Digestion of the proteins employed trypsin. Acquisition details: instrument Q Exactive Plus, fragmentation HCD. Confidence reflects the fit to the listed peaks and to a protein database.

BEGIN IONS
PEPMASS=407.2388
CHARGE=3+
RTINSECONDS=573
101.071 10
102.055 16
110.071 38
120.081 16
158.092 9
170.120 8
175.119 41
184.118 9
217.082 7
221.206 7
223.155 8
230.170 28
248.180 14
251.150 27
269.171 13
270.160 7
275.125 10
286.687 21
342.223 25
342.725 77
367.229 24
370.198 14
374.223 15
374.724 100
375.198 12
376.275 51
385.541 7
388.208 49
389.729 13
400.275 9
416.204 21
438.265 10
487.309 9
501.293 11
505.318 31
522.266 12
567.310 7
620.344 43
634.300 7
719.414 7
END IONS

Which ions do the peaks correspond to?
ion	m/z
y1 +K(tmt)	376.28
y2 +E	505.32
y3 +D	620.34
y4 +V	719.41
b2 +LH	251.15
b3 +H	388.21
b4 +L	501.29
y2-18	487.31
b3-18	370.20
a2	223.16
imm. E	102.06
imm. H	110.07
whole tag	230.17

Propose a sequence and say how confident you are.
1) LHHLVDEK(tmt), 99%

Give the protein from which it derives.
DNA-directed RNA polymerase subunit beta (rpoB, A0ABX6NLD5), residues 1251 to 1258.

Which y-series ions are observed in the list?
y1, y2, y3 and y4.